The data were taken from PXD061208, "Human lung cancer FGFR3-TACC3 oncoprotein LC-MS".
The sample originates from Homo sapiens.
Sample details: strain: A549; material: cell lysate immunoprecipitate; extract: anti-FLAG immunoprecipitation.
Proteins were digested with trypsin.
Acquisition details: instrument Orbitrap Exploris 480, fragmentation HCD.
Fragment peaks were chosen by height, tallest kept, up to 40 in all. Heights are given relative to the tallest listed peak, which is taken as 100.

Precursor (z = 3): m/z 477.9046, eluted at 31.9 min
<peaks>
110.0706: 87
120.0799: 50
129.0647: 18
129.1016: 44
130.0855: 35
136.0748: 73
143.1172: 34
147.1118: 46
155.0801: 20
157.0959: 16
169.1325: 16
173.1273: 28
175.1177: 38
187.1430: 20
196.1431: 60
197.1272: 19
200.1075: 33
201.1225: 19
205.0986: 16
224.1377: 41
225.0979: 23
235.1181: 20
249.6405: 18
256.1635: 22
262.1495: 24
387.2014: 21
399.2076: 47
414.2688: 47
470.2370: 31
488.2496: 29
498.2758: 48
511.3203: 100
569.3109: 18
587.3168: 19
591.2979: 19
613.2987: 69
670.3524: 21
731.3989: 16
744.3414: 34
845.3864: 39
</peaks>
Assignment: QLYT(-h2o)VTMDVHSR, probable, 85%
Calculated mass: 1430.6976 Da; Share of listed intensity explained: 55%; Protein: RNA cytidine acetyltransferase (NAT10, Q9H0A0); Organism: Homo sapiens; Order taken from the database: Q1-T4
Peak identities: 175.1177 y1; 262.1495 y2; 399.2076 y3; 200.1075 y3^2; 498.2758 y4; 249.6405 y4^2; 613.2987 y5; 744.3414 y6; 845.3864 y7; 488.2496 b4; 587.3168 b5; 224.1377 b2-18; 387.2014 b3-18; 470.2370 b4-18; 569.3109 b5-18; 670.3524 b6-18; 173.1273 internal VT-28; 201.1225 internal VT; 225.0979 internal HS; 110.0706 Imm-H; 136.0748 Imm-Y